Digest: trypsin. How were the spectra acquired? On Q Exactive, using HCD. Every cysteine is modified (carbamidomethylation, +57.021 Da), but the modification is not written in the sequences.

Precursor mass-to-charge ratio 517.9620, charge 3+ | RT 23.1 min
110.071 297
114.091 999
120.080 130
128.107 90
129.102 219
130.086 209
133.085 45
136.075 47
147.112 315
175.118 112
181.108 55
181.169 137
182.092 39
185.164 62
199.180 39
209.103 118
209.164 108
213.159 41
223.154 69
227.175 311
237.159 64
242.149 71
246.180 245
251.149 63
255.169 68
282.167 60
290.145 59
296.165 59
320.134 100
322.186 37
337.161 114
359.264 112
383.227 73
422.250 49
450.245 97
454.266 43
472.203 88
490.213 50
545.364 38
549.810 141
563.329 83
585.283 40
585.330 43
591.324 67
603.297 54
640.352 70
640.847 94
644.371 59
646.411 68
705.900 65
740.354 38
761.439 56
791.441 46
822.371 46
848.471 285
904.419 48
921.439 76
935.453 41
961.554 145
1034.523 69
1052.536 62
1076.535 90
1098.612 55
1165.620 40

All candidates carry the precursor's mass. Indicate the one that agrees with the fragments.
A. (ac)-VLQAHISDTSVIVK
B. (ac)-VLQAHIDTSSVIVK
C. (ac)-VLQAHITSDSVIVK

Choose A, (ac)-VLQAHISDTSVIVK. Matched b and y ions: 18 for A, 15 for B and 15 for C.

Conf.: 85%
Fragment annotation:
- H immonium, 110.071
- a(1), 114.091
- y(1)-H2O, 129.102
- y(1)-NH3, 130.086
- y(1), 147.112
- internal-AH-CO, 181.108
- internal-VI-CO, 185.164
- internal-AH, 209.103
- internal-VI, 213.159
- internal-HI-CO, 223.154
- a(2), 227.175
- b(2)-H2O, 237.159
- internal-LQ, 242.149
- y(2), 246.180
- internal-HI, 251.149
- b(2), 255.169
- b(5)++, 296.165
- internal-AHI, 322.186
- internal-QAH, 337.161
- y(3), 359.264
- b(3), 383.227
- internal-LQAH, 450.245
- b(4), 454.266
- y(5), 545.364
- y(10)++, 549.810
- a(5), 563.329
- y(11)++, 585.330
- b(5), 591.324
- y(12)-H2O++, 640.352
- y(12)-NH3++, 640.847
- y(6), 646.411
- y(13)++, 705.900
- y(7), 761.439
- b(7), 791.441
- y(8), 848.471
- y(9), 961.554
- b(10)-H2O, 1076.535
- y(10), 1098.612